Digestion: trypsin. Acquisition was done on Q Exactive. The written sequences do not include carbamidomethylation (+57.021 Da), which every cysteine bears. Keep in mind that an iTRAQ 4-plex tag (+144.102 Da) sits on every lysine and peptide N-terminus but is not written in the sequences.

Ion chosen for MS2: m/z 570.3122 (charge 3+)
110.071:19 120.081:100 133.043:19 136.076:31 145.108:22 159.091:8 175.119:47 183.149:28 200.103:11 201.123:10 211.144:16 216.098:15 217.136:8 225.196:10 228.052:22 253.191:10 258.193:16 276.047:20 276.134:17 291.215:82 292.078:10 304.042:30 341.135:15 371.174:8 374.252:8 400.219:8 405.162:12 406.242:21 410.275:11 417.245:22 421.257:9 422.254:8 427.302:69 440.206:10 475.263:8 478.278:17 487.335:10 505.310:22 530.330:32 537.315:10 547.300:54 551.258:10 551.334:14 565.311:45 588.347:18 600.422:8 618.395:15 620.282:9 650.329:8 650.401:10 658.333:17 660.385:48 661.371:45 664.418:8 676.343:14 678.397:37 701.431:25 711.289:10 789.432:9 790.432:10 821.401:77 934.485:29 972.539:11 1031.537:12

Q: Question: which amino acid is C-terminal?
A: R = arginine.

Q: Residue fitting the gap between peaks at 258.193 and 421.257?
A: The two peaks differ by 163.064; this matches tyrosine (Y), residue mass 163.063.

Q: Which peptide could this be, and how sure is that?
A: {"LYGSLPLCMLLER": 0.99}

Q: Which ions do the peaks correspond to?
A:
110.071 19 none
120.081 100 none
133.043 19 imm. C(cam)
136.076 31 imm. Y
145.108 22 whole tag
159.091 8 none
175.119 47 y(1)
183.149 28 none
200.103 11 none
201.123 10 none
211.144 16 none
216.098 15 none
217.136 8 none
225.196 10 none
228.052 22 none
253.191 10 none
258.193 16 b(1)
276.047 20 none
276.134 17 none
291.215 82 none
292.078 10 none
304.042 30 none
341.135 15 none
371.174 8 internal PLC
374.252 8 none
400.219 8 y(3)-NH3
405.162 12 internal LCM
406.242 21 none
410.275 11 none
417.245 22 y(3)
421.257 9 b(2)
422.254 8 none
427.302 69 none
440.206 10 none
475.263 8 none
478.278 17 b(3)
487.335 10 none
505.310 22 none
530.330 32 y(4)
537.315 10 a(4)
547.300 54 b(4)-H2O
551.258 10 none
551.334 14 none
565.311 45 b(4)
588.347 18 none
600.422 8 none
618.395 15 none
620.282 9 none
650.329 8 none
650.401 10 a(5)
658.333 17 none
660.385 48 b(5)-H2O
661.371 45 y(5)
664.418 8 none
676.343 14 none
678.397 37 b(5)
701.431 25 none
711.289 10 none
789.432 9 none
790.432 10 none
821.401 77 y(6)
934.485 29 y(7)
972.539 11 none
1031.537 12 y(8)

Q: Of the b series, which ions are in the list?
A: b1, b2, b3, b4 and b5.

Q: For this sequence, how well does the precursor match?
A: Against the calculated m/z of 570.3131, the error is -1.5 ppm.